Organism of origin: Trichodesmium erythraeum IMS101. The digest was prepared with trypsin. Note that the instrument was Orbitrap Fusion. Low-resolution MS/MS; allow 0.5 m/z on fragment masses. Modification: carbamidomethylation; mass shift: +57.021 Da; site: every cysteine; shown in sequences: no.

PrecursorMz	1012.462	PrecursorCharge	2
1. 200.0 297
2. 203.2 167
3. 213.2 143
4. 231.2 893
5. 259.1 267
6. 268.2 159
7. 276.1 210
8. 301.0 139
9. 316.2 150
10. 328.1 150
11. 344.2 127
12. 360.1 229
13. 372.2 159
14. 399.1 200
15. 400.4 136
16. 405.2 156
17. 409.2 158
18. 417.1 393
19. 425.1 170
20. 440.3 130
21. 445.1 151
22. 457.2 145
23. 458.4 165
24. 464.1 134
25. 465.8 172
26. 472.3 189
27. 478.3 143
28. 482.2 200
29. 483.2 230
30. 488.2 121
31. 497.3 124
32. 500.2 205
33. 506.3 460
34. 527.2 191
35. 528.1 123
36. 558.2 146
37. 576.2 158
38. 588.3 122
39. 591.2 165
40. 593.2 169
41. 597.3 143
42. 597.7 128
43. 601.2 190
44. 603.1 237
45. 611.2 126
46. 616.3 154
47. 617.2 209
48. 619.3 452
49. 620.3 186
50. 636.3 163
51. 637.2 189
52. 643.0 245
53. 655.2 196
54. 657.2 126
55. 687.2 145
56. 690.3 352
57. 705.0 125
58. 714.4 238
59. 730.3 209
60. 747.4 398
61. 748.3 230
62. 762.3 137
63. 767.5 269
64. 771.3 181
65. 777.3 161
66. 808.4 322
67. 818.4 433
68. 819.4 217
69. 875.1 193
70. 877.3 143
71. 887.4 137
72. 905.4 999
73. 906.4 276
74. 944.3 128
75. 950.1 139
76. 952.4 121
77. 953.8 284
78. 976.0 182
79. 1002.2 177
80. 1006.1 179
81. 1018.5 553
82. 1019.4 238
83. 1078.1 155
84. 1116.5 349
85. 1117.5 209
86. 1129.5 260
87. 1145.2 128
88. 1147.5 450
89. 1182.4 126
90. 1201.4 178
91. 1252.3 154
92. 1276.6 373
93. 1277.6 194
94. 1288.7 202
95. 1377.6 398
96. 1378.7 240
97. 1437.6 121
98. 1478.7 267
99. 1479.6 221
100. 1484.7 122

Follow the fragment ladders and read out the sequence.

From precursor m/z 1012.462 and charge 2+, the neutral mass comes to 2022.909 Da.

y ladder, starting at 19.018 for water plus a proton, read from the C-terminus:
y2 276.1: +257.1 = a mass that would fit A + W, or C(+57.02) + P, or E + K/Q, or R + T
y3 405.2: +129.1 = E
y4 506.3: +101.1 = T
y5 619.3: +113.0 = L/I
y6 690.3: +71.0 = A
y7 747.4: +57.1 = G
y8 818.4: +71.0 = A
y9 905.4: +87.0 = S
y10 1018.5: +113.1 = L/I
y11 1147.5: +129.0 = E
y12 1276.6: +129.1 = E
y13 1377.6: +101.0 = T
y14 1478.7: +101.1 = T
Taking the last y ion from MH+ leaves 545.2 = a gap, left open

b series, read from the N-terminus, starting from a proton (1.007):
b2 231.2: +230.2 = a mass that would fit D + D, or E + T, or M + V
b 417.1: +185.9 = a mass that would fit W, or A + D, or E + G, or S + V
b 877.3: +460.2 = a gap, left open

From b 417.1, y 1478.7 and the neutral mass: 129.1 = E

Reading, N- to C-terminus: {230.2}{185.9}ETTEELSAGALTE{257.1} (unresolved stretches are given as masses). L is written for L/I.

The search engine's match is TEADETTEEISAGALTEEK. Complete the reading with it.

The gap of 230.2 is TE, calculated 230.090.
The gap of 185.9 is AD, calculated 186.064.
The gap of 257.1 is EK, calculated 257.138.
Total: 2022.912 Da calculated, 2022.909 Da from the precursor.

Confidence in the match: 0.99
Matched peaks: b2+ at 231.2; y2-NH3+ at 259.1; y2+ at 276.1; b4-H2O+ at 399.1; y3+ at 405.2; b4+ at 417.1; y4+ at 506.3; y5+ at 619.3; y5+ isotope at 620.3; y6+ at 690.3; y7-NH3+ or b7-H2O+ at 730.3; y7+ at 747.4; y8+ at 818.4; y8+ isotope at 819.4; b8+ at 877.3; y9-H2O+ at 887.4; y9+ at 905.4; y9+ isotope at 906.4; y10+ at 1018.5; y10+ isotope at 1019.4; y11-H2O+ at 1129.5; y11+ at 1147.5; y12+ at 1276.6; y12+ isotope at 1277.6; y13+ at 1377.6; y13+ isotope at 1378.7; y14+ at 1478.7; y14+ isotope at 1479.6